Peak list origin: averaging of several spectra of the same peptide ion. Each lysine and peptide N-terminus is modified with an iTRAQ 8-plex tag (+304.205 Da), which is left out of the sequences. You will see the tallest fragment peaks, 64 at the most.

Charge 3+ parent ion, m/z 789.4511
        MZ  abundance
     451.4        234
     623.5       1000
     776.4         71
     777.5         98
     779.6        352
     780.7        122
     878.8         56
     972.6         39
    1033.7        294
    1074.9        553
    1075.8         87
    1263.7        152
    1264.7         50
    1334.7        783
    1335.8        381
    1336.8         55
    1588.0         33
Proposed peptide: LAEGTDITSAAPGVSLQK (confidence 90%)
Modifications: only the fixed ones
Formula: C89[13C]14H176N26[15N]2O34
Monoisotopic mass: 2365.3314 Da
Backbone bonds with an ion: 6 of 17
Source protein: Peroxiredoxin-2F, mitochondrial (PRXIIF, Q9M7T0)
Position in protein: 33-50
Protein's organism: Arabidopsis thaliana
Order not shown by the fragments: L1-T5, D6-A10, P12-G13, S15-Q17
What each peak is: y1 at 451.4, b10-H2O^2 at 623.5, b5 at 776.4, y4 at 779.6, y4 isotope at 780.7, y5 at 878.8, b10 at 1263.7, b10 isotope at 1264.7, b11 at 1334.7, b11 isotope at 1335.8, b14 at 1588.0

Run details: Organism of origin: Arabidopsis thaliana. Fragmentation was done with CID. Low-resolution MS/MS; allow 0.5 m/z on fragment masses.